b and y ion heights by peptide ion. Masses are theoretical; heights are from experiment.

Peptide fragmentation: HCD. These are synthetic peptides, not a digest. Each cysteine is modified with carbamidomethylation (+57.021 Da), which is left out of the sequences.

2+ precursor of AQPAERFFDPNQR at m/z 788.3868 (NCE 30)
BEGIN PEAKS
• mz 175.119 intens 4 (y1)
• mz 200.103 intens 3 (b2)
• mz 303.178 intens 1 (y2)
• mz 514.273 intens 100 (y4)
• mz 540.273 intens 2 (y8++)
• mz 629.300 intens 1 (y5)
• mz 653.337 intens 2 (b6)
• mz 688.839 intens 2 (y11++)
• mz 923.437 intens 2 (y7)
• mz 1062.500 intens 78 (b9)
• mz 1401.655 intens 1 (b12)
END PEAKS

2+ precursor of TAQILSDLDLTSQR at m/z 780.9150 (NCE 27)
BEGIN PEAKS
• mz 173.092 intens 13 (b2)
• mz 175.119 intens 4 (y1)
• mz 301.151 intens 79 (b3)
• mz 303.178 intens 4 (y2)
• mz 390.210 intens 18 (y3)
• mz 414.235 intens 55 (b4)
• mz 491.257 intens 21 (y4)
• mz 527.319 intens 22 (b5)
• mz 574.301 intens 2 (y10++)
• mz 604.341 intens 16 (y5)
• mz 614.351 intens 5 (b6)
• mz 630.843 intens 2 (y11++)
• mz 694.873 intens 12 (y12++)
• mz 719.368 intens 23 (y6)
• mz 729.378 intens 5 (b7)
• mz 730.391 intens 2 (y13++)
• mz 832.452 intens 18 (y7)
• mz 842.462 intens 3 (b8)
• mz 947.479 intens 29 (y8)
• mz 957.489 intens 3 (b9)
• mz 1034.511 intens 100 (y9)
• mz 1070.573 intens 2 (b10)
• mz 1147.595 intens 82 (y10)
• mz 1171.620 intens 1 (b11)
• mz 1260.679 intens 32 (y11)
• mz 1388.738 intens 2 (y12)
END PEAKS

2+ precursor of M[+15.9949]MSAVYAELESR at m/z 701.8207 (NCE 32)
BEGIN PEAKS
• mz 175.119 intens 11 (y1)
• mz 262.151 intens 16 (y2)
• mz 279.083 intens 45 (b2)
• mz 366.115 intens 16 (b3)
• mz 391.194 intens 5 (y3)
• mz 434.214 intens 3 (y7++)
• mz 437.152 intens 11 (b4)
• mz 504.278 intens 14 (y4)
• mz 536.221 intens 6 (b5)
• mz 633.320 intens 18 (y5)
• mz 704.357 intens 35 (y6)
• mz 867.421 intens 100 (y7)
• mz 966.489 intens 45 (y8)
• mz 1037.526 intens 49 (y9)
• mz 1124.558 intens 82 (y10)
• mz 1255.599 intens 11 (y11)
END PEAKS

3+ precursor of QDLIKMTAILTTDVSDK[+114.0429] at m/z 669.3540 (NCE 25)
BEGIN PEAKS
• mz 244.093 intens 7 (b2)
• mz 261.156 intens 39 (y1)
• mz 357.177 intens 7 (b3)
• mz 376.183 intens 22 (y2)
• mz 389.682 intens 7 (y6++)
• mz 440.206 intens 22 (y7++)
• mz 451.244 intens 9 (b8++)
• mz 463.215 intens 42 (y3)
• mz 470.261 intens 12 (b4)
• mz 496.748 intens 8 (y8++)
• mz 507.786 intens 28 (b9++)
• mz 562.283 intens 15 (y4)
• mz 564.328 intens 16 (b10++)
• mz 677.310 intens 26 (y5)
• mz 722.889 intens 10 (b13++)
• mz 729.396 intens 6 (b6)
• mz 778.358 intens 43 (y6)
• mz 873.453 intens 7 (b16++)
• mz 879.405 intens 100 (y7)
• mz 901.481 intens 32 (b8)
• mz 992.490 intens 39 (y8)
• mz 1014.565 intens 43 (b9)
• mz 1127.649 intens 17 (b10)
END PEAKS

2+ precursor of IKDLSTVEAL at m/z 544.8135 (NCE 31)
BEGIN PEAKS
• mz 132.102 intens 100 (y1)
• mz 203.139 intens 64 (y2)
• mz 242.186 intens 7 (b2)
• mz 332.182 intens 5 (y3)
• mz 357.213 intens 12 (b3)
• mz 379.226 intens 6 (b7++)
• mz 443.748 intens 7 (b8++)
• mz 470.297 intens 10 (b4)
• mz 658.377 intens 30 (b6)
• mz 757.445 intens 40 (b7)
• mz 886.488 intens 48 (b8)
• mz 957.525 intens 25 (b9)
END PEAKS

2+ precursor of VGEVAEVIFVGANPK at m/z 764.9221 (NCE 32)
BEGIN PEAKS
• mz 147.113 intens 12 (y1)
• mz 157.097 intens 26 (b2)
• mz 244.166 intens 33 (y2)
• mz 286.140 intens 100 (b3)
• mz 358.208 intens 25 (y3)
• mz 385.208 intens 16 (b4)
• mz 429.246 intens 8 (y4)
• mz 456.245 intens 8 (b5)
• mz 486.267 intens 40 (y5)
• mz 585.288 intens 22 (b6)
• mz 585.336 intens 22 (y6)
• mz 684.356 intens 11 (b7)
• mz 732.404 intens 58 (y7)
• mz 797.440 intens 6 (b8)
• mz 845.488 intens 73 (y8)
• mz 944.556 intens 45 (y9)
• mz 1073.599 intens 53 (y10)
• mz 1144.636 intens 71 (y11)
• mz 1243.704 intens 14 (y12)
• mz 1429.769 intens 5 (y14)
END PEAKS

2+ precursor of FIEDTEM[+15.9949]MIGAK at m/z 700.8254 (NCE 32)
BEGIN PEAKS
• mz 147.113 intens 16 (y1)
• mz 218.150 intens 7 (y2)
• mz 261.160 intens 60 (b2)
• mz 275.171 intens 45 (y3)
• mz 388.255 intens 25 (y4)
• mz 390.202 intens 7 (b3)
• mz 505.229 intens 3 (b4)
• mz 519.296 intens 11 (y5)
• mz 666.331 intens 21 (y6)
• mz 795.374 intens 15 (y7)
• mz 896.422 intens 24 (y8)
• mz 1011.449 intens 39 (y9)
• mz 1140.491 intens 100 (y10)
• mz 1253.575 intens 5 (y11)
END PEAKS

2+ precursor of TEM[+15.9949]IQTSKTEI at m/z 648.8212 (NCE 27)
BEGIN PEAKS
• mz 132.102 intens 23 (y1)
• mz 231.098 intens 77 (b2)
• mz 261.145 intens 6 (y2)
• mz 362.192 intens 14 (y3)
• mz 378.133 intens 100 (b3)
• mz 468.229 intens 17 (b8++)
• mz 490.287 intens 25 (y4)
• mz 491.217 intens 41 (b4)
• mz 518.753 intens 25 (b9++)
• mz 533.776 intens 43 (y9++)
• mz 577.319 intens 40 (y5)
• mz 583.274 intens 47 (b10++)
• mz 619.276 intens 25 (b5)
• mz 678.367 intens 83 (y6)
• mz 720.323 intens 16 (b6)
• mz 806.425 intens 86 (y7)
• mz 919.509 intens 65 (y8)
• mz 935.450 intens 28 (b8)
• mz 1036.498 intens 39 (b9)
• mz 1066.545 intens 60 (y9)
• mz 1165.541 intens 40 (b10)
END PEAKS